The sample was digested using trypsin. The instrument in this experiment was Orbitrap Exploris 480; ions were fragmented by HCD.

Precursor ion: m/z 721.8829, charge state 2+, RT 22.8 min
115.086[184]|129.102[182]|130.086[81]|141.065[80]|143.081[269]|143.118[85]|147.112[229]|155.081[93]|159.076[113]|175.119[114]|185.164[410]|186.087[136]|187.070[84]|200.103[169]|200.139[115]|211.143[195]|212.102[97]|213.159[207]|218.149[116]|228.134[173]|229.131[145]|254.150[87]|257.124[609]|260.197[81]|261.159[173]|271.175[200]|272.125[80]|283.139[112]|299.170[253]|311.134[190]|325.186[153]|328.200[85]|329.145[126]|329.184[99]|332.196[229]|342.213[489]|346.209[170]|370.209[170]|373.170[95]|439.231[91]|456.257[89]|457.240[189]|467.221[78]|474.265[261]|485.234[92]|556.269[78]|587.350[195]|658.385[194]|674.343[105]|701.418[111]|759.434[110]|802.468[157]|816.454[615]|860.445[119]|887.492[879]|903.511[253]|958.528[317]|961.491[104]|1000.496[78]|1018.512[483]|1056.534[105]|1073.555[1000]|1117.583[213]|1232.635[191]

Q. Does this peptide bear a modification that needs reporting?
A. Yes (deamidation on N6).

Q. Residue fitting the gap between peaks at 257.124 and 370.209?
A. Here the gap is 113.085, a match for leucine or isoleucine (L/I) with its residue mass of 113.084.

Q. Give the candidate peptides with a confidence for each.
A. AAGGLN(deam)AAGTALQQAK
P(correct): 0.99

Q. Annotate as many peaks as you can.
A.
a2	115.09
y1-H2O	129.10
y1-NH3	130.09
internal-GT-H2O	141.07
b2	143.08
y1	147.11
internal-GT	159.08
internal-AGG	186.09
internal-N(deam)A	187.07
b3	200.10
y2-H2O	200.14
y2	218.15
internal-GGL	228.13
a4	229.13
b4	257.12
internal-AGGL	299.17
y3-NH3	329.18
a5	342.21
y3	346.21
b5	370.21
y4-H2O	456.26
y4-NH3	457.24
b6-H2O	467.22
y4	474.27
b6	485.23
b7	556.27
y5	587.35
y6	658.39
y7	759.43
y8	816.45
y9	887.49
y10	958.53
y11-NH3	1056.53
y11	1073.56

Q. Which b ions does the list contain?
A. b2, b3, b4, b5, b6 and b7.

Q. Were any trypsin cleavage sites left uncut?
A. Zero.

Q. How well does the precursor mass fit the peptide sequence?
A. The calculated m/z is 721.8835, so the error is -0.9 ppm.

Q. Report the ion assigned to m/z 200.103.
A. Identity of m/z 200.103: b3 - the first 3 residues (AAG), charge 1+.